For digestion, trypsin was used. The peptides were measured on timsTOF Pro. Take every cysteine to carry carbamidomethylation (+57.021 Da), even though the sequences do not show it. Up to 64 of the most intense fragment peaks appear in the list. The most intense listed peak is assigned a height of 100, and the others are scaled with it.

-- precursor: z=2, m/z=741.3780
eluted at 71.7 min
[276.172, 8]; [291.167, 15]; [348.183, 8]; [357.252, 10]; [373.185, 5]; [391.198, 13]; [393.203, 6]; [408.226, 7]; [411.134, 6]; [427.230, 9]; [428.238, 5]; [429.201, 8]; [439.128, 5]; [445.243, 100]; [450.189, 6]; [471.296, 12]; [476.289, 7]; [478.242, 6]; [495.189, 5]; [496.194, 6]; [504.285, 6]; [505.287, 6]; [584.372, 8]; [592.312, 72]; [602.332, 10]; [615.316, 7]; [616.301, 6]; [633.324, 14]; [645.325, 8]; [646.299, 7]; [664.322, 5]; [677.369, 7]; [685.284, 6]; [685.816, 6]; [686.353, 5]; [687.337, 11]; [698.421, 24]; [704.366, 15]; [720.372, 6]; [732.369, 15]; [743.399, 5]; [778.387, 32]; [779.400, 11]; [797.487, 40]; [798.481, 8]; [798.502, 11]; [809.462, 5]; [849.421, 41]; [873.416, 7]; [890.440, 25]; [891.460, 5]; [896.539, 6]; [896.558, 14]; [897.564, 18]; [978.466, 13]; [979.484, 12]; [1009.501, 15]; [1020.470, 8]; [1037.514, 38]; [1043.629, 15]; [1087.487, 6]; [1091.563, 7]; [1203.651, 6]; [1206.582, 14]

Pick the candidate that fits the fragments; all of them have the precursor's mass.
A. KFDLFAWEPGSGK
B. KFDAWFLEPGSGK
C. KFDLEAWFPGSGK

C - KFDLEAWFPGSGK.

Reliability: 99%
Fragment annotation: y3 at 291.17, y4 at 348.18, y5 at 445.24, y6 at 592.31, y7 at 778.39, y8 at 849.42, y9 at 978.47, y10 at 1091.56, y11 at 1206.58, b2 at 276.17, b3 at 391.20, b4 at 504.29, b5 at 633.32, b6 at 704.37, b7 at 890.44, b8 at 1037.51, y5-H2O at 427.23, b3-H2O at 373.19, b5-H2O at 615.32, b5-NH3 at 616.30, b6-H2O at 686.35, b6-NH3 at 687.34, b7-NH3 at 873.42, b8-NH3 at 1020.47, a4 at 476.29, prec-H2O 2+ at 732.37, internal-DLEA at 429.20